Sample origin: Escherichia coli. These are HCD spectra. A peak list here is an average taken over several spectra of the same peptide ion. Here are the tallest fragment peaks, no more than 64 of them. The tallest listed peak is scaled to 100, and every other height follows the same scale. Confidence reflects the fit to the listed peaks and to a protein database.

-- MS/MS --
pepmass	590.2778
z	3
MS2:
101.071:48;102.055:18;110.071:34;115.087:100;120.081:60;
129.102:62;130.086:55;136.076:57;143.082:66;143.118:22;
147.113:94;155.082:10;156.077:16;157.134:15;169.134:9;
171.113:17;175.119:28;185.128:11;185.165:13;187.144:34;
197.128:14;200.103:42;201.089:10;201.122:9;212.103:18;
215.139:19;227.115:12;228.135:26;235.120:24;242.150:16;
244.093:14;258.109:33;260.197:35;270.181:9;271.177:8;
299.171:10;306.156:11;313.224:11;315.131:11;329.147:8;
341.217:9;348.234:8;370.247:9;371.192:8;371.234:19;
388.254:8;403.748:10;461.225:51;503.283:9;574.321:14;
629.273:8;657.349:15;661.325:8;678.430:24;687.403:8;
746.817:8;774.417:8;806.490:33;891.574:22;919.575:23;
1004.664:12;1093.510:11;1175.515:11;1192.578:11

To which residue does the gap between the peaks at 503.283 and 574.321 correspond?
Here the gap is 71.038, a match for alanine (A) with its residue mass of 71.037.

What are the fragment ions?
101.071	imm(Q)
102.055	imm(E)
115.087	a(2)
129.102	y(1)-H2O
130.086	y(1)-NH3
143.082	b(2)
147.113	y(1)
200.103	b(3)
258.109	int(GAE)
260.197	y(2)
270.181	int(LVG)
315.131	int(ADQ)
329.147	int(AGAE)
370.247	y(3)-H2O
371.192	int(GAEL)
388.254	y(3)
503.283	y(4)
574.321	y(5)
687.403	y(6)

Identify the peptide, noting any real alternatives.
1. AAGAELVGMEDLADQIK and a potassium ion in place of a proton (+37.956 Da), position not fixed by the fragments (prob. 99%)

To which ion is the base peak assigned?
Peak m/z 115.087 -> a(2): the first 2 residues (AA), charge 1+, minus CO.